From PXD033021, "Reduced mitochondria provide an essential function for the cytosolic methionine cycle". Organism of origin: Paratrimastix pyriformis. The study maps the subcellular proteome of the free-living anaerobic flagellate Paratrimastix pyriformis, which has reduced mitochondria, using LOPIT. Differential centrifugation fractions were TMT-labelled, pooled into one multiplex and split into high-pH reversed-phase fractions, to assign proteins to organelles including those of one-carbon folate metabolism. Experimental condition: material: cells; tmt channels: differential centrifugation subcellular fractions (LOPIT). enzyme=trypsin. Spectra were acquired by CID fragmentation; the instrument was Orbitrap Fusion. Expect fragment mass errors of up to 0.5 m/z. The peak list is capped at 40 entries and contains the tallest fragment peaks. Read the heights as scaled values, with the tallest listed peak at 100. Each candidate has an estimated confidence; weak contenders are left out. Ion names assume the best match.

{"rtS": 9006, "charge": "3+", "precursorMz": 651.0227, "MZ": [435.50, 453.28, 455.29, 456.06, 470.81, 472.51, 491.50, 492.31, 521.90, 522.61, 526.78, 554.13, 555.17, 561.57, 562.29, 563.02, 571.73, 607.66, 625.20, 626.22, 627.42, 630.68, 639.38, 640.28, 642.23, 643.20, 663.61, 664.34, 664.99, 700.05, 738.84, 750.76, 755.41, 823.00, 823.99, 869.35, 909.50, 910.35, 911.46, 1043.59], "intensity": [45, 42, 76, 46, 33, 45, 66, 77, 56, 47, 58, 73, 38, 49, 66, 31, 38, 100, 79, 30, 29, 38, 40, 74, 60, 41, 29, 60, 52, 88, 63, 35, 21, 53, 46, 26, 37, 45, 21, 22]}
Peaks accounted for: y3 +YDR = 453.28, y4 +T = 554.13, y5 +A = 625.20, b4 = 642.23, b5 +I = 755.41, b7 +GG = 869.35, b9 2+ +LC(cam) = 571.73, b10 2+ +A = 607.66, b11 2+ +L = 664.34, y5 isotope = 626.22
Ranked matches: {"(tmt)-DIALIGGLC(cam)ALATYDR": "probable, 90%"}
Chemical formula: C83[13C]4H144N21[15N]O26S
Theoretical neutral mass: 1950.0447 Da
Mass error: +0.8 ppm
Share of listed intensity explained: 27%
Bonds covered: 8 of 15
Protein: COP9 signalosome complex subunit 1 (PAPYR_806, A0ABQ8UWF7)
Protein positions: 272-287
Neutral mass: 1950.046 Da
Order not fixed by the main ion series: D1-L4, L8-C9, Y14-R16